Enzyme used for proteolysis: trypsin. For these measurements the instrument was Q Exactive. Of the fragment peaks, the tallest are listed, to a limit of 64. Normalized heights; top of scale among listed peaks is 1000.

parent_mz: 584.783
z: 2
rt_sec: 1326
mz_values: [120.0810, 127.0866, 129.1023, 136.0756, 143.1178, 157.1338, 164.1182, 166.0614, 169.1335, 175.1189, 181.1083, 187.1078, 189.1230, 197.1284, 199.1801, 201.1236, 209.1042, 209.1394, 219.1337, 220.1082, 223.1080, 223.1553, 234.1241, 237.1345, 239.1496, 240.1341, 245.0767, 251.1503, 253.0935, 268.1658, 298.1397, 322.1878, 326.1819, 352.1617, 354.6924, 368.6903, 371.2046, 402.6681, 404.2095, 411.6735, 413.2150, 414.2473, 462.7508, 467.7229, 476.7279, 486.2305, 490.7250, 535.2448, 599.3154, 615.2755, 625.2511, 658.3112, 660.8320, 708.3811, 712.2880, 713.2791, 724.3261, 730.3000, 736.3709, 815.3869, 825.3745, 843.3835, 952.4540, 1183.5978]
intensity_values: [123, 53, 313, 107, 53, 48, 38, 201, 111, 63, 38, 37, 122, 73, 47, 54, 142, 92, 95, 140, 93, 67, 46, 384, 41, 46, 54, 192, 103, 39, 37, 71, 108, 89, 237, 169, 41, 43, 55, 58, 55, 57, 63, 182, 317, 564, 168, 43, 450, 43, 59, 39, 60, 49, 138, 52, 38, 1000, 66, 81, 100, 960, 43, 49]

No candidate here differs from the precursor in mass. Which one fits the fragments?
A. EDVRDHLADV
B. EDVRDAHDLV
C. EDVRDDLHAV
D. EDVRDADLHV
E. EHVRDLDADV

Answer: C
Ion types: b and y; matched: 4 for A, 4 for B, 9 for C, 4 for D and 0 for E.

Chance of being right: 99%
Annotated peaks: y2 189.1230, y3 326.1819, y7^2+ 413.2150, y8^2+ 462.7508, b2 245.0767, b5 615.2755, b6 730.3000, b7 843.3835, b8^2+ 490.7250, y7-H2O^2+ 404.2095, b6-H2O 712.2880, b6-NH3 713.2791, b7-H2O 825.3745, a7 815.3869, internal LHA 322.1878, internal DVR 371.2046, internal DVRD 486.2305